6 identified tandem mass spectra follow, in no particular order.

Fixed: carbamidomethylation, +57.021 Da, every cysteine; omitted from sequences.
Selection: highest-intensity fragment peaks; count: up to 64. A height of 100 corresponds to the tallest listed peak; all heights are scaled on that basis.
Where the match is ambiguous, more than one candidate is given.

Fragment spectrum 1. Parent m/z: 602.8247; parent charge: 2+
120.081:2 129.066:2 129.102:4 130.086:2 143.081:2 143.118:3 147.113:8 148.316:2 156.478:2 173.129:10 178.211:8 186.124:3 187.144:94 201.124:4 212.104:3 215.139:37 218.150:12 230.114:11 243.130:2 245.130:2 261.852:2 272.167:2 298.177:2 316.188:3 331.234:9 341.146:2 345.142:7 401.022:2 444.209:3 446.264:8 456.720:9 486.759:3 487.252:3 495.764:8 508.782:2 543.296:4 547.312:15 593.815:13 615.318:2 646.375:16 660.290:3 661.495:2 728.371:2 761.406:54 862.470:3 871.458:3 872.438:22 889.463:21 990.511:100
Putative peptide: TLTQDVTDIAK, 99%
Explained peaks:
y9: 990.511
a2: 187.144
y7: 761.406
b2: 215.139
y8-NH3: 872.438
y8: 889.463
y6: 646.375
y5: 547.312
precursor-H2O(2+): 593.815
y2: 218.150
internal TQ: 230.114
y3: 331.234
y1: 147.113
y4: 446.264
y9(2+): 495.764
internal TQD: 345.142
y10-H2O(2+): 543.296
y1-H2O: 129.102
y2-NH3: 201.124
internal TQ-H2O: 212.104
internal TQDV: 444.209
y9-H2O(2+): 486.759
y8-H2O: 871.458
b3: 316.188
y9-NH3(2+): 487.252
y1-NH3: 130.086
b3-H2O: 298.177

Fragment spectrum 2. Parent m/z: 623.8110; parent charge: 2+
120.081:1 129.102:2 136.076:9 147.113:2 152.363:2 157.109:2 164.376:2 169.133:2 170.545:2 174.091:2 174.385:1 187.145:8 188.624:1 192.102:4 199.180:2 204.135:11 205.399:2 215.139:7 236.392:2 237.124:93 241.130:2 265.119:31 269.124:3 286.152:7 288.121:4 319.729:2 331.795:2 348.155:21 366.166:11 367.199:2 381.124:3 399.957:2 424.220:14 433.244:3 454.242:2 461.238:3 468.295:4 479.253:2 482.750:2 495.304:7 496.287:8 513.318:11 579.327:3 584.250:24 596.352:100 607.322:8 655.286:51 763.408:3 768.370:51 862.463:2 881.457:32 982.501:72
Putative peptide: TYTLLACGYGK, 99%
Explained peaks:
a2: 237.124
y9: 982.501
y6: 655.286
y7: 768.370
y8: 881.457
b2: 265.119
y5: 584.250
b3-H2O: 348.155
y4: 424.220
b3: 366.166
y2: 204.135
imm Y: 136.076
internal TL-CO: 187.145
internal TL: 215.139
internal CGY: 381.124
b4-H2O: 461.238
y3: 367.199
y1: 147.113
b4: 479.253
y1-H2O: 129.102
y9-H2O(2+): 482.750

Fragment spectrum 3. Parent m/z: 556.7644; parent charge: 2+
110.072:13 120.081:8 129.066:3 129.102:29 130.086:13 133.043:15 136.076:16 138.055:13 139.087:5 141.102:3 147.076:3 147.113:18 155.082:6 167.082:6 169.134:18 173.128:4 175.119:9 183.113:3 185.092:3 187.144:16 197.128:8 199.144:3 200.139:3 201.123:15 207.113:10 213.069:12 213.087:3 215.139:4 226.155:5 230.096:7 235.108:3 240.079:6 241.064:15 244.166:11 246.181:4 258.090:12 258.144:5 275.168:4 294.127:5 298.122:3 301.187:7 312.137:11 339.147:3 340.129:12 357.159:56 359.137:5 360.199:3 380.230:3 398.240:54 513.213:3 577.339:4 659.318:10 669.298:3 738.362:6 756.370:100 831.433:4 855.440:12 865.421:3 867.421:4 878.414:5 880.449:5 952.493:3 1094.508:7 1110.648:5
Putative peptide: CPVPTCPGPK, 99%
Explained peaks:
y7: 756.370
b3: 357.159
y4: 398.240
y1-H2O: 129.102
internal PV-CO: 169.134
y1: 147.113
a1: 133.043
y1-NH3: 130.086
b2: 258.090
y8: 855.440
y2: 244.166
y6: 659.318
internal PV: 197.128
a2: 230.096
y3: 301.187
internal PG: 155.082
b2-H2O: 240.079
y7-H2O: 738.362
y2-H2O: 226.155
internal PTC: 359.137
y4-H2O: 380.230
internal PTCPG: 513.213
y9: 952.493
b3-H2O: 339.147

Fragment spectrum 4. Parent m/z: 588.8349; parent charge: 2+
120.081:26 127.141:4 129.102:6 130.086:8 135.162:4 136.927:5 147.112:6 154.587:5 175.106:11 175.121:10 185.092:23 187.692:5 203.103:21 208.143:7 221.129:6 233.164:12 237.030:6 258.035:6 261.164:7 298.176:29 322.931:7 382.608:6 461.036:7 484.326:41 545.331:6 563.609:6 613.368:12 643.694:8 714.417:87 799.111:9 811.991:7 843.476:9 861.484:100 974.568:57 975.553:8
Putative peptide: TTLFTEPVLR, 99%
Explained peaks:
y7: 861.484
y6: 714.417
y8: 974.568
y4: 484.326
b3-H2O: 298.176
imm F: 120.081
b2-H2O: 185.092
b2: 203.103
y5: 613.368
a2: 175.106
y1: 175.121
y7-H2O: 843.476

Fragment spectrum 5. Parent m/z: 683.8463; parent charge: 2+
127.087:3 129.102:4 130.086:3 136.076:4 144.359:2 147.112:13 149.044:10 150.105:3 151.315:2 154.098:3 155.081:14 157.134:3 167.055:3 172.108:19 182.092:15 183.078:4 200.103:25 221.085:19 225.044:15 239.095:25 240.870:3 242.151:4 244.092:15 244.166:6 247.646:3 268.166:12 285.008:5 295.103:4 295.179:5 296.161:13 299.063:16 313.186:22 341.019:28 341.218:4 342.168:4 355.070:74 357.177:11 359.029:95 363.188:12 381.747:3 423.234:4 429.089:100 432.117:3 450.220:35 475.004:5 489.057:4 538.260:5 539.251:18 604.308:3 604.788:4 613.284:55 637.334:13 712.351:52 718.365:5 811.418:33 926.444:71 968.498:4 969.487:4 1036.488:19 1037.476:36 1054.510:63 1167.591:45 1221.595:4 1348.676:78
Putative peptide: QAIQDVVYSSEK, 99%
Explained peaks:
y8: 926.444
y9: 1054.510
y5: 613.284
y6: 712.351
y10: 1167.591
y9-NH3: 1037.476
y4: 450.220
y7: 811.418
b2: 200.103
b3: 313.186
a2: 172.108
y9-H2O: 1036.488
b5-NH3: 539.251
b2-H2O: 182.092
internal QD: 244.092
y1: 147.112
b3-NH3: 296.161
b6-H2O: 637.334
y3: 363.188
internal IQD: 357.177
b5-H2O: 538.260
b3-H2O: 295.179
imm Y: 136.076
b2-NH3: 183.078
y1-H2O: 129.102
y11-NH3: 1221.595
b4-H2O: 423.234
internal IQ: 242.151
y1-NH3: 130.086

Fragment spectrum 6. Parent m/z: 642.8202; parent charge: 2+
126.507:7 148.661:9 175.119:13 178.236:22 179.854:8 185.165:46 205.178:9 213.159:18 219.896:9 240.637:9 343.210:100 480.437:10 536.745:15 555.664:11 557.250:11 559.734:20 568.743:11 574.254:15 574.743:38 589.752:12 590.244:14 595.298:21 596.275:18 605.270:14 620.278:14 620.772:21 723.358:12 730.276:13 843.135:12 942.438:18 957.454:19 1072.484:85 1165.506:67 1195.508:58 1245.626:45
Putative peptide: LVDSFQHDPAR, 99%
Explained peaks:
y3: 343.210
y9: 1072.484
a2: 185.165
y5: 595.298
y8: 957.454
b2: 213.159
b8: 942.438
y9(2+): 536.745
y1: 175.119
y6: 723.358

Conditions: Organisms in this study: Spodoptera frugiperda and Trichoplusia ni. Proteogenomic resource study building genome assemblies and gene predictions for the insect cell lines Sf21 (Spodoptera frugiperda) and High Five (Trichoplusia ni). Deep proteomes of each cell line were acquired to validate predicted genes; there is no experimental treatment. Proteins were proteolysed with trypsin. Note that fragments of known charge are reported as if singly charged.